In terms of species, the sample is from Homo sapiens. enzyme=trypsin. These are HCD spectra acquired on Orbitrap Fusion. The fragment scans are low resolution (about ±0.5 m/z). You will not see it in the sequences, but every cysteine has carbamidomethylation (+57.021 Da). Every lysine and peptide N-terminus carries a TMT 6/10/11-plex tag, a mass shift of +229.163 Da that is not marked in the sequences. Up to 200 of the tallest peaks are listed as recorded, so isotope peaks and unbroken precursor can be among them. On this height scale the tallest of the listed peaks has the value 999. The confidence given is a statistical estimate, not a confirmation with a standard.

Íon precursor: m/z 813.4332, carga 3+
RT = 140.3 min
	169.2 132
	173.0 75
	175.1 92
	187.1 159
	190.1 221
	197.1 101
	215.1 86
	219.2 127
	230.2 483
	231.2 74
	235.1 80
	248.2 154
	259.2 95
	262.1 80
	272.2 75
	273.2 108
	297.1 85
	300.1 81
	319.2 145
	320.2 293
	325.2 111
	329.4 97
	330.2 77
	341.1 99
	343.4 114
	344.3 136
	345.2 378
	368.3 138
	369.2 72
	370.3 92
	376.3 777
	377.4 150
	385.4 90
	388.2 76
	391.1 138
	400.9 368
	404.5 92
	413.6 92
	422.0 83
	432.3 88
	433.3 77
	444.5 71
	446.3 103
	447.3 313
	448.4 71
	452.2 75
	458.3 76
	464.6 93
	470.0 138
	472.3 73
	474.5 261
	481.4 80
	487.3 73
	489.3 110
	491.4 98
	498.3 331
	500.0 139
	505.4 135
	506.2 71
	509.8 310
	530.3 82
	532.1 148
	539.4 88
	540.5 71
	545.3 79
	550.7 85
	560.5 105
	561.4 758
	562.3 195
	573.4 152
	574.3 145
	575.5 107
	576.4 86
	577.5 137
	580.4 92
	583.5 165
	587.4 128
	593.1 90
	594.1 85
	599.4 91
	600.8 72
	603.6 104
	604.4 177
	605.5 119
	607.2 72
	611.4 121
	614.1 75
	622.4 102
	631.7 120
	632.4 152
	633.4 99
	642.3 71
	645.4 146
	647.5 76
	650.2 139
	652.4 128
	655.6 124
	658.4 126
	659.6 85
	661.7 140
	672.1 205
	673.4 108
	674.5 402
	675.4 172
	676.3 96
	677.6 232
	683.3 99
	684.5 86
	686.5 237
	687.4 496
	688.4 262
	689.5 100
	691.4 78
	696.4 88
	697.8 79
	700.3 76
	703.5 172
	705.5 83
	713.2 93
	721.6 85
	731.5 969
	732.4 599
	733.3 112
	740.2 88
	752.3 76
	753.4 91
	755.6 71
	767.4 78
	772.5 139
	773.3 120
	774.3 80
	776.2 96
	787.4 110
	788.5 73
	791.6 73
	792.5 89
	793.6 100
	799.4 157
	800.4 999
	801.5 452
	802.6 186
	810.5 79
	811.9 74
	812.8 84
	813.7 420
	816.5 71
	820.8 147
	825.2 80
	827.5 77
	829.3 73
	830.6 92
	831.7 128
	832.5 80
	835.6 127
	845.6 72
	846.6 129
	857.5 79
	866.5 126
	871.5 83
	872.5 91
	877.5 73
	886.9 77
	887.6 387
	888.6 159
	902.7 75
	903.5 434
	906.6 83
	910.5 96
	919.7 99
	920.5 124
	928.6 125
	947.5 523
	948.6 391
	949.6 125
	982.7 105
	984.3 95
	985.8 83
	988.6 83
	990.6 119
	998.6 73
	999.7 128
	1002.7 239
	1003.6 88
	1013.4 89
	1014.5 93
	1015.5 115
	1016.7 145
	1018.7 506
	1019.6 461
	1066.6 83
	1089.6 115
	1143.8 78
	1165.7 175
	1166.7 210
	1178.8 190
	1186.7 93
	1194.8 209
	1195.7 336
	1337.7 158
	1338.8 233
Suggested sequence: DPMNLFAFGDVDGVGINAK, 99%
PTMs: only the fixed ones | Elemental formula: C104[13C]8H174N24[15N]2O32S | Monoisotopic mass: 2437.2717 Da | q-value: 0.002 | From protein: NHL repeat-containing protein 2 (NHLRC2, Q8NBF2) | Location: 455-473 | Observed mass: 2437.278 Da | Residues the ladder does not order: P2-M3, G9-D10, V11-D12
Peak identities:
345.2: b1
376.3: y1
377.4: y1+i
400.9: b5^2
444.5: y7^2
447.3: y2
448.4: y2+i
545.3: a3
561.4: y3
562.3: y3+i
573.4: b3
674.5: y4
675.4: y4+i
687.4: b4
688.4: b4+i
731.5: y5
732.4: y5+i
767.4: b12-H2O^2
800.4: b5
801.5: b5+i
830.6: y6
845.6: b14-H2O^2
887.6: y7
888.6: y7+i
947.5: b6
948.6: b6+i
1018.7: b7
1165.7: b8
1337.7: b10